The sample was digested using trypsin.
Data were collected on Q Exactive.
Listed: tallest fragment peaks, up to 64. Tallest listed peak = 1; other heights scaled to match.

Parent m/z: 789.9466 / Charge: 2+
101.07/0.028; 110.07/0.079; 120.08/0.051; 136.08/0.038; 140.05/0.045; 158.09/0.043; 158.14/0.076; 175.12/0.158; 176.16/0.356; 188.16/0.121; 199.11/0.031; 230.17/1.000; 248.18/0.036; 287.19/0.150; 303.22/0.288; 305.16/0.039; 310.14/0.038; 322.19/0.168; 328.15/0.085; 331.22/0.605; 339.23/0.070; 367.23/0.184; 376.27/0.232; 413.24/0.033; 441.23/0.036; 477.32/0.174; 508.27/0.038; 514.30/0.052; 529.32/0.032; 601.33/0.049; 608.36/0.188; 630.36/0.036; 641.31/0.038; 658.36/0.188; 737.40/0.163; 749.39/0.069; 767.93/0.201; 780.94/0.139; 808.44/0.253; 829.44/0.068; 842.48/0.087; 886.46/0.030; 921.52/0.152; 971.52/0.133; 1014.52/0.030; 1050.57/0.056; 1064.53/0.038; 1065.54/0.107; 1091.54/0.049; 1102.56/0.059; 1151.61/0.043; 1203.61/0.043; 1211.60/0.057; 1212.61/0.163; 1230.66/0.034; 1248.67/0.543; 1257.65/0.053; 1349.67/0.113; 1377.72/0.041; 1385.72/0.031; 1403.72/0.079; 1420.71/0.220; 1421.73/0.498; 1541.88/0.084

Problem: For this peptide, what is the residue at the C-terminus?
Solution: Lysine (K).

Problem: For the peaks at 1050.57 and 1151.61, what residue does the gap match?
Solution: Peak-to-peak difference 101.04; matches threonine (T), residue mass 101.05.

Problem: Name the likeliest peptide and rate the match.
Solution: (tmt)-TPTEIAEMTK(tmt)
Estimated confidence: confident, 99%

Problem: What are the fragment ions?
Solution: {"199.11": "PT internal", "230.17": "cleaved tag", "303.22": "a1", "310.14": "PTE-H2O internal", "328.15": "PTE internal", "331.22": "b1", "376.27": "y1", "441.23": "PTEI internal", "477.32": "y2", "529.32": "b3", "608.36": "y3", "630.36": "a4", "641.31": "PTEIAE internal", "658.36": "b4", "737.40": "y4", "780.94": "precursor-H2O++", "808.44": "y5", "842.48": "b6", "921.52": "y6", "971.52": "b7", "1050.57": "y7", "1102.56": "b8", "1151.61": "y8", "1203.61": "b9", "1230.66": "y9-H2O", "1248.67": "y9"}